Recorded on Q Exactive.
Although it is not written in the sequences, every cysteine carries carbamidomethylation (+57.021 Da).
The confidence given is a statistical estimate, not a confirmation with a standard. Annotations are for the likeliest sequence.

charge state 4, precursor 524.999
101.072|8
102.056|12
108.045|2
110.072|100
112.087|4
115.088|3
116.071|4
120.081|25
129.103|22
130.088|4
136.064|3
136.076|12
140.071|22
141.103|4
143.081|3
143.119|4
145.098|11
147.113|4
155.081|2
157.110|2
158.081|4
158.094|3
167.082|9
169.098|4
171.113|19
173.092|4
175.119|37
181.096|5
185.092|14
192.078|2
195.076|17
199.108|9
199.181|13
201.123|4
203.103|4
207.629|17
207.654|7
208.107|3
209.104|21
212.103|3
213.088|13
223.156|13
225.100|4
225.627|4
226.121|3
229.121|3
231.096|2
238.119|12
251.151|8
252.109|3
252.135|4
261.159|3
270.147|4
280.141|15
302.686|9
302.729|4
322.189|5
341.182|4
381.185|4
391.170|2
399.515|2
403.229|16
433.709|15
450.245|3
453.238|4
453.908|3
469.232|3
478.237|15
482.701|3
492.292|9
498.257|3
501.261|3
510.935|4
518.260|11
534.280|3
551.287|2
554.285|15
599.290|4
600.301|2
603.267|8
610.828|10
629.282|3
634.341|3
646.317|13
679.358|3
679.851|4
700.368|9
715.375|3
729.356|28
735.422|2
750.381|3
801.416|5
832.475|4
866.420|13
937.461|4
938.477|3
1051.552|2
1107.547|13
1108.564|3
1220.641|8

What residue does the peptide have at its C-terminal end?
Arginine [R].

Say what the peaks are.
y1 (175.119); y3 (403.229); y4 (518.260); y5 (646.317); y7++ (482.701); y10++ (603.267); y16+++ (599.290); b2 (231.096); y1-H2O (157.110); y1-NH3 (158.094); y5-NH3 (629.282); y6-H3PO4 (729.356); y7-H3PO4 (866.420); y7-H3PO4++ (433.709); y8-H3PO4 (937.461); y8-H3PO4++ (469.232); y10-H3PO4 (1107.547); y10-H3PO4++ (554.285); y11-H3PO4 (1220.641); y11-H3PO4++ (610.828); y12-H3PO4++ (679.358); y14-H3PO4++ (750.381); b2-H2O (213.088); b4-H2O (381.185); a1 (102.056); a2 (203.103); int(AA-CO) (115.088); int(AP-CO) (141.103); int(AA) (143.081); int(IG-CO) (143.119); int(TA-CO) (145.098); int(TA-H2O) (155.081); int(AP) (169.098); int(IG) (171.113); int(TA) (173.092); int(PT-H2O) (181.096); int(PT) (199.108); int(VE-CO) (201.123); int(AH) (209.104); int(HI-CO) (223.156); int(VE) (229.121); int(HI) (251.151); int(TAP-H2O) (252.135); int(TAP) (270.147); int(AAH) (280.141); int(AHI) (322.189); int(APTA) (341.182); int(PTAAH) (478.237); Q immonium (101.072); H immonium (110.072); R-NH3 immonium (112.087); y12-H3PO4++ iso1 (679.851); y8-H3PO4 iso1 (938.477); y10-H3PO4 iso1 (1108.564)

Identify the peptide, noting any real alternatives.
* ETAPTAAHIGLAHT[Phospho]QDVER (prob. 99%)

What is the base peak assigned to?
Peak at m/z 110.072, assigned H immonium: the immonium ion of histidine.

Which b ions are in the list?
b2.

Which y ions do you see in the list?
y1, y3, y4, y5, y7, y10 and y16.

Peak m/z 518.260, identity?
m/z 518.260 is labelled y4, which refers to the last 4 residues (DVER), charge 1+.